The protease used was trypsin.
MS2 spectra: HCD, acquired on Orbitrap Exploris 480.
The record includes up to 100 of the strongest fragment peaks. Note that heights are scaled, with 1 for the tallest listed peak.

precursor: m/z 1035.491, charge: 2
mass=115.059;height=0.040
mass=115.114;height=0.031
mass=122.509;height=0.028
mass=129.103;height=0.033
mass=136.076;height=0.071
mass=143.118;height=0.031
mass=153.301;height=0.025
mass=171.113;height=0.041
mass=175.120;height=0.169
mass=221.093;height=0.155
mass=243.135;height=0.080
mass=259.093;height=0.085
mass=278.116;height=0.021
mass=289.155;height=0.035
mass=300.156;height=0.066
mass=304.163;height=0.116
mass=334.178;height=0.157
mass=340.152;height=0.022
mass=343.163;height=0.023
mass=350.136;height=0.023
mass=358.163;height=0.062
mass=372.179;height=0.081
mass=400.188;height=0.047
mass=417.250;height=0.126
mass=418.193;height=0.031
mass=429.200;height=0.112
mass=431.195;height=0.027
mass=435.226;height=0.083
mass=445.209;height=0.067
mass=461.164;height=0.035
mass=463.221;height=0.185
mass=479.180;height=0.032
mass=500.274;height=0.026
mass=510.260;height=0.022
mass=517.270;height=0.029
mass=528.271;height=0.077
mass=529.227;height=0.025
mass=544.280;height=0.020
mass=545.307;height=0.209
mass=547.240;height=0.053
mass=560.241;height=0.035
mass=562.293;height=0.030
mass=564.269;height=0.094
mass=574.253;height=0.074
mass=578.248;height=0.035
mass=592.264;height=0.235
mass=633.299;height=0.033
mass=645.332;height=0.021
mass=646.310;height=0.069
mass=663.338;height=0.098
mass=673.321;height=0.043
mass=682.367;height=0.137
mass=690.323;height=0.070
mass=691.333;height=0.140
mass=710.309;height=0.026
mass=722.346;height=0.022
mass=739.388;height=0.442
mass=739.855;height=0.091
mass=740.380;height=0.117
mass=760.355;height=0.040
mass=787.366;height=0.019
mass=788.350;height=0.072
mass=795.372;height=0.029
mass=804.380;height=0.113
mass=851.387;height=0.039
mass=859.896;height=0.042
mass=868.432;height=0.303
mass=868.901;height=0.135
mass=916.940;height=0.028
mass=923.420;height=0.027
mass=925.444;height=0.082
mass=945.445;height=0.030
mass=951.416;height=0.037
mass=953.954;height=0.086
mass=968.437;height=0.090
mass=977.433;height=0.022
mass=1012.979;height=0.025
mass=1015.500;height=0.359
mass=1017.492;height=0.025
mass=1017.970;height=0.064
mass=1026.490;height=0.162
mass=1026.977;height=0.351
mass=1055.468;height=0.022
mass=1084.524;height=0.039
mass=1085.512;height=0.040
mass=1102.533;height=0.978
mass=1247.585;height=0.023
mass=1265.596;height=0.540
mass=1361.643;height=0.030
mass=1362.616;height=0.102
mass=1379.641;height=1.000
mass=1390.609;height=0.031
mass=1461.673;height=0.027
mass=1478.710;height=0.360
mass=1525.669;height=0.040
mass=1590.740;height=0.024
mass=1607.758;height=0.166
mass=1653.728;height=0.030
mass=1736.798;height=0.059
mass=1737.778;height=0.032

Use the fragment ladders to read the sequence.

At charge 2+, a precursor m/z of 1035.491 gives a neutral mass of 2068.967 Da.

y ladder from the C-terminus, baseline water + proton = 19.018:
y1 175.120: +156.102 = R
y2 304.163: +129.043 = E
y3 417.250: +113.087 = L/I
y4 545.307: +128.057 = Q
y5 682.367: +137.060 = H
y6 739.388: +57.021 = G
y7 868.432: +129.044 = E
y8 1015.500: +147.068 = F
y9 1102.533: +87.033 = S
y10 1265.596: +163.063 = Y
y11 1379.641: +114.045 = N
y12 1478.710: +99.069 = V
y13 1607.758: +129.048 = E
y14 1736.798: +129.040 = E
Whole peptide (MH+) minus the last y ion: 333.18 = a gap, left open

b ions: N-terminus first, starting mass one proton (1.007):
b2 221.093: +220.086 = maybe G + Y; order not shown
b3 334.178: +113.085 = L/I
b4 463.221: +129.043 = E
b5 592.264: +129.043 = E
b6 691.333: +99.069 = V
b8 968.437: +277.104 = maybe N + Y; order not shown
b9 1055.468: +87.031 = S
b ion 1525.669: +470.201 = a gap, left open
b ion 1653.728: +128.059 = Q
What remains between the final b ion and the whole peptide (MH+, less water)? 398.24 = a gap, left open

Result: [220.086 Da]LEEVNYSFEGHQLER, incomplete where a mass is shown. Read L as L or I.

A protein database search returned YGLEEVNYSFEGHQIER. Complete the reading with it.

Gap 220.086 -> YG (220.085)
The peptide's calculated mass is 2068.949 Da.

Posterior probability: 99%
Matched peaks:
| m/z | ion |
|---|---|
| 175.120 | y1 |
| 304.163 | y2 |
| 417.250 | y3 |
| 545.307 | y4 |
| 682.367 | y5 |
| 739.388 | y6 |
| 868.432 | y7 |
| 1015.500 | y8 |
| 1102.533 | y9 |
| 1265.596 | y10 |
| 633.299 | y10^2+ |
| 1379.641 | y11 |
| 690.323 | y11^2+ |
| 1478.710 | y12 |
| 739.855 | y12^2+ |
| 1607.758 | y13 |
| 804.380 | y13^2+ |
| 1736.798 | y14 |
| 868.901 | y14^2+ |
| 925.444 | y15^2+ |
| 953.954 | y16^2+ |
| 221.093 | b2 |
| 334.178 | b3 |
| 463.221 | b4 |
| 592.264 | b5 |
| 691.333 | b6 |
| 968.437 | b8 |
| 1055.468 | b9 |
| 1525.669 | b13 |
| 1653.728 | b14 |
| 1084.524 | y9-H2O |
| 1085.512 | y9-NH3 |
| 1247.585 | y10-H2O |
| 1362.616 | y11-NH3 |
| 1461.673 | y12-NH3 |
| 1590.740 | y13-NH3 |
| 795.372 | y13-H2O^2+ |
| 859.896 | y14-H2O^2+ |
| 945.445 | y16-NH3^2+ |
| 445.209 | b4-H2O |
| 574.253 | b5-H2O |
| 673.321 | b6-H2O |
| 787.366 | b7-H2O |
| 788.350 | b7-NH3 |
| 951.416 | b8-NH3 |
| 435.226 | a4 |
| 564.269 | a5 |
| 663.338 | a6 |
| 1026.490 | p-H2O^2+ |
| 1026.977 | p-NH3^2+ |
| 143.118 | int(GL-CO) |
| 171.113 | int(GL) |
| 243.135 | int(LE) |
| 259.093 | int(EE) |
| 278.116 | int(NY) |
| 300.156 | int(GLE) |
| 340.152 | int(EEV-H2O) |
| 343.163 | int(EVN) |
| 358.163 | int(EEV) |
| 372.179 | int(LEE) |
| 429.200 | int(GLEE) |
| 136.076 | immonium Y |